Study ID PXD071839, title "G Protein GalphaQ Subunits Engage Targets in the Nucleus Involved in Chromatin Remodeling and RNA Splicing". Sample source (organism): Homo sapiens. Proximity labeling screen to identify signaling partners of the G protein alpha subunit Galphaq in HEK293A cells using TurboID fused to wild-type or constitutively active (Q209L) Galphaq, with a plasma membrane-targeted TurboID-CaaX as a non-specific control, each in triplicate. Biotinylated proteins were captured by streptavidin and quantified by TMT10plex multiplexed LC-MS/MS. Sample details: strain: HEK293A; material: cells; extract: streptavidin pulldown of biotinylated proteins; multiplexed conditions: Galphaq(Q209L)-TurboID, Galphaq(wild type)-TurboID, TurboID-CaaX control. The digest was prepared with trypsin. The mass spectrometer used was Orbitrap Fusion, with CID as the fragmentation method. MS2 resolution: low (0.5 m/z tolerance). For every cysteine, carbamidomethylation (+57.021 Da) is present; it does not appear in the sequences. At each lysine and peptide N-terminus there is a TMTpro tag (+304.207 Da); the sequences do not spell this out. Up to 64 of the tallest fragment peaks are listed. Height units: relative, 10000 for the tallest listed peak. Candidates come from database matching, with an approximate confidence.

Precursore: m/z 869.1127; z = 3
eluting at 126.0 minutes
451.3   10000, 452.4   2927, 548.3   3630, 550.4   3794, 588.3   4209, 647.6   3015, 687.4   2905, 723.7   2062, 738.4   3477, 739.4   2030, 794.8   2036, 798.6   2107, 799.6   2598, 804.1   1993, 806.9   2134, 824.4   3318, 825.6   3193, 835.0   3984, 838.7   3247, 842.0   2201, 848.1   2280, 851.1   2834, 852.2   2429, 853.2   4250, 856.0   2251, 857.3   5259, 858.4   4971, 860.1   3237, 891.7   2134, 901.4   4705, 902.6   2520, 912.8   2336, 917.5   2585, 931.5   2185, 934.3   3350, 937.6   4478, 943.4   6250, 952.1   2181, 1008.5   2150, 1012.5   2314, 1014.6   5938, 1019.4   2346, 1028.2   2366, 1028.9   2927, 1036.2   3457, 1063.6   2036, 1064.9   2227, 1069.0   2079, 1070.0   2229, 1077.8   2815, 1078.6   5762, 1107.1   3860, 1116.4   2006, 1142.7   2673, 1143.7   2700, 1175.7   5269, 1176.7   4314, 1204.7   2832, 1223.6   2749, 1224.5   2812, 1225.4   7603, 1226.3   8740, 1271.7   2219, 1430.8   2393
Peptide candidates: {"AFSQYLQQCPFDEHVK": "99%"}
Mods: only the fixed ones
Precursor mass error: -5.0 ppm
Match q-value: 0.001
From protein: Albumin (ALB, P02769)
Residues: 50-65
Neutral mass: 2604.316 Da
Cleavage: one end was not made by the enzyme
Marked peaks: y1 451.3; y1+i 452.4; y2 550.4; y7²⁺ 588.3; y3 687.4; b4 738.4; b4+i 739.4; y11²⁺ 853.2; b5 901.4; y5 931.5; y12²⁺ 934.3; b6 1014.6; b14²⁺ 1028.9; y6 1078.6; b7 1142.7; y7 1175.7; y7+i 1176.7; b9 1430.8